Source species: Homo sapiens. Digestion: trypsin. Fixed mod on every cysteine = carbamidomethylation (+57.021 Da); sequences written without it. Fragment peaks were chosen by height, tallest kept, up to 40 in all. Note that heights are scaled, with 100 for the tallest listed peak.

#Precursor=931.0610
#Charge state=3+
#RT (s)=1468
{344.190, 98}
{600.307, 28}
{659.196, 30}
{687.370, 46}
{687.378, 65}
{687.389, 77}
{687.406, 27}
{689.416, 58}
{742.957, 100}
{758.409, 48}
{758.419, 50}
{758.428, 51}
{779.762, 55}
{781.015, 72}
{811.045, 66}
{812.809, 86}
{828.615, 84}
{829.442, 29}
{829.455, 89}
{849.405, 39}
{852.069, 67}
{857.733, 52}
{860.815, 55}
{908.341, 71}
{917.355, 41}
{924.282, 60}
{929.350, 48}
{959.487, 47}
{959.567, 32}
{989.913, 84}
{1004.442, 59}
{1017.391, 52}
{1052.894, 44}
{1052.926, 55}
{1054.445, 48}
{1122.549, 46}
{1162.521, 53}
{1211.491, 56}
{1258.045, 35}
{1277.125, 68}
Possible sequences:
#1 IQQGEEEEKES[Phospho]S[Phospho]GEIEAAPVTGTGR (90%)
PTMs: phosphorylation on S11 and phosphorylation on S12; Calculated monoisotopic mass: 2790.1634 Da; Share of listed intensity explained: 30%; Bonds covered: 6 of 24; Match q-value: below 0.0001; Species: Homo sapiens; Neutral mass: 2790.161 Da
Identified fragments:
m/z 344.190: y7++
m/z 687.378: y7
m/z 758.419: y8
m/z 829.455: y9
m/z 860.815: b14++
m/z 908.341: b15-H2O++
m/z 917.355: b15++
m/z 1017.391: b17++
m/z 1052.894: b18++
m/z 1162.521: y22-H3PO4++
m/z 1211.491: y22++